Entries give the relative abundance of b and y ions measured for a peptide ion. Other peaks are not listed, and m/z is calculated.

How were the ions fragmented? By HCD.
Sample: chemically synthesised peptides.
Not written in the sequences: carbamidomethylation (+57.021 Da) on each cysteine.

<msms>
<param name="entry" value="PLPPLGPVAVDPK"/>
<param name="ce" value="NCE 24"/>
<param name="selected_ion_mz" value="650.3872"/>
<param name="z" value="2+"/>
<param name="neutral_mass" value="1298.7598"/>
<mzs>147.113 211.144 244.166 308.197 496.792 545.319 601.861 725.419 782.441 992.578 1056.609 1089.630</mzs>
<intensities>2.1 6.6 21.5 1.6 0.8 100.0 1.2 0.7 1.1 3.7 2.1 5.4</intensities>
<assignment>"y1" "b2" "y2" "b3" "y10++" "y11++" "y12++" "y7" "y8" "y10" "b11" "y11"</assignment>
</msms>

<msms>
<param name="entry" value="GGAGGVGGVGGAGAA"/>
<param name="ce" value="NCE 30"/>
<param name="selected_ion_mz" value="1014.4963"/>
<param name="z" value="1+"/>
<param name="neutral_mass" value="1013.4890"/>
<mzs>243.109 300.130 399.199 403.194 502.262 513.242 559.283 612.310 616.305 669.331 726.353 797.390 854.411 925.449</mzs>
<intensities>20.0 36.1 100.0 46.5 56.9 40.8 43.6 69.7 84.8 28.1 25.8 41.3 34.1 42.5</intensities>
<assignment>"b4" "b5" "b6" "y6" "y7" "b8" "y8" "b9" "y9" "b10" "b11" "b12" "b13" "b14"</assignment>
</msms>

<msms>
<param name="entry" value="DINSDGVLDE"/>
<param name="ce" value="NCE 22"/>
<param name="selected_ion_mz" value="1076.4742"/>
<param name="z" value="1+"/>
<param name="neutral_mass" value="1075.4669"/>
<mzs>148.060 229.118 263.087 343.161 376.171 430.193 475.240 532.261 545.220 602.242 647.288 701.310 734.320 814.394 848.363 929.421 961.447</mzs>
<intensities>0.5 2.5 2.3 5.9 6.8 6.4 2.5 8.5 12.1 19.3 8.5 100.0 11.3 40.3 12.6 15.5 0.3</intensities>
<assignment>"y1" "b2" "y2" "b3" "y3" "b4" "y4" "y5" "b5" "b6" "y6" "b7" "y7" "b8" "y8" "b9" "y9"</assignment>
</msms>

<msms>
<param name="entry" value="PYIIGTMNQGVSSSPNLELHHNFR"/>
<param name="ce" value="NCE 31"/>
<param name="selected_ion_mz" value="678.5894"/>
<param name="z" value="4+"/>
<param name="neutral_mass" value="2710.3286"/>
<mzs>175.119 261.123 287.148 322.187 355.678 374.207 412.220 426.223 436.230 455.234 476.741 484.244 487.292 533.283 544.313 573.289 590.305 638.831 645.361 682.347 710.348 723.348 725.863 759.376 769.379 776.401 818.913 823.432 847.424 890.444 911.453 952.475 1018.503 1065.559 1075.524 1179.602 1276.655 1363.687</mzs>
<intensities>14.1 62.5 1.7 7.6 4.5 57.8 7.7 5.1 21.4 3.4 2.2 1.6 20.0 6.9 7.7 42.8 9.2 87.4 15.0 29.4 37.1 2.1 25.4 7.6 100.0 7.4 13.5 27.0 32.3 4.4 2.1 20.6 2.2 8.6 6.2 4.9 16.0 3.8</intensities>
<assignment>"y1" "b2" "y4++" "y2" "y5++" "b3" "y6++" "y10+++" "y3" "y11+++" "y7++" "y12+++" "b4" "y8++" "b5" "y4" "y9++" "y10++" "b6" "y11++" "y5" "y19+++" "y12++" "b21+++" "y13++" "b7" "y14++" "y6" "y15++" "b8" "y16++" "y7" "b9" "y8" "b10" "y9" "y10" "y11"</assignment>
</msms>

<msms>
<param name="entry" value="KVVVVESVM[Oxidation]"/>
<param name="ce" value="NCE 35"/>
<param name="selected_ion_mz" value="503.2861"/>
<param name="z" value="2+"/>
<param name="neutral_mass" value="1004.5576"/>
<mzs>166.053 228.171 265.122 327.239 327.713 352.154 371.229 426.307 481.196 525.376 580.265 654.419 679.333 741.451 840.519</mzs>
<intensities>100.0 2.8 15.8 8.1 0.5 5.4 0.5 11.8 3.6 9.2 1.8 4.4 0.4 7.9 3.6</intensities>
<assignment>"y1" "b2" "y2" "b3" "b6++" "y3" "b7++" "b4" "y4" "b5" "y5" "b6" "y6" "b7" "b8"</assignment>
</msms>

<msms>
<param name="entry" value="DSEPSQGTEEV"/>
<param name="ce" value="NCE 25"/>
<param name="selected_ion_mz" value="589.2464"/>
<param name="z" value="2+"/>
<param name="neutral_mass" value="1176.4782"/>
<mzs>118.086 203.066 247.129 332.109 376.171 516.194 534.241 644.252 662.299 749.331 846.384 931.364 1060.406</mzs>
<intensities>38.0 13.2 100.0 22.3 5.5 6.9 17.2 24.2 10.1 8.9 58.8 22.0 19.9</intensities>
<assignment>"y1" "b2" "y2" "b3" "y3" "b5" "y5" "b6" "y6" "y7" "y8" "b9" "b10"</assignment>
</msms>

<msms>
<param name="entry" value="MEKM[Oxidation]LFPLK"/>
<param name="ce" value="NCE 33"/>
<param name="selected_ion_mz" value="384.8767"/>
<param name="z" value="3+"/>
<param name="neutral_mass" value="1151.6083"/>
<mzs>147.113 179.128 252.663 260.197 261.090 268.614 325.156 357.250 446.770 504.318 536.221 617.402 649.305 764.438</mzs>
<intensities>74.0 8.4 1.0 51.6 5.5 1.6 1.4 100.0 3.1 18.7 10.2 17.3 10.3 4.9</intensities>
<assignment>"y1" "y3++" "y4++" "y2" "b2" "b4++" "b5++" "y3" "y7++" "y4" "b4" "y5" "b5" "y6"</assignment>
</msms>

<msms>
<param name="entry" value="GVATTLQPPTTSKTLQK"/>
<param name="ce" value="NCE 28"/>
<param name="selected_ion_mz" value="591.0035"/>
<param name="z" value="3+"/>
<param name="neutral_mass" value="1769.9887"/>
<mzs>147.113 157.097 228.134 329.182 403.243 430.230 489.303 502.293 543.314 550.819 614.848 617.398 671.390 704.430 721.914 768.425 772.438 805.478 807.957 857.491 906.525 1003.578 1100.631 1228.690</mzs>
<intensities>2.4 28.7 12.1 5.2 1.2 1.2 1.6 6.0 1.9 100.0 7.5 0.5 8.4 2.7 17.0 0.6 15.7 2.9 23.9 0.5 2.4 9.3 54.5 2.7</intensities>
<assignment>"y1" "b2" "b3" "b4" "y7++" "b5" "y4" "y9++" "b6" "y10++" "y11++" "y5" "y12++" "y6" "y13++" "b8" "y14++" "y7" "y15++" "y16++" "y8" "y9" "y10" "y11"</assignment>
</msms>

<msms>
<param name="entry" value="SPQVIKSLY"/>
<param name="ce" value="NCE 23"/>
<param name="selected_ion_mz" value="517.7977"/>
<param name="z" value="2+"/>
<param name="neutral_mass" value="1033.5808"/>
<mzs>182.081 185.092 295.165 313.151 370.719 412.219 425.755 427.261 474.282 510.292 525.303 623.376 653.398 722.445 740.430 850.503</mzs>
<intensities>100.0 9.2 5.4 5.1 3.6 10.1 10.2 9.3 34.2 6.9 7.0 13.6 3.3 15.6 10.7 13.3</intensities>
<assignment>"y1" "b2" "y2" "b3" "b7++" "b4" "y7++" "b8++" "y8++" "y4" "b5" "y5" "b6" "y6" "b7" "y7"</assignment>
</msms>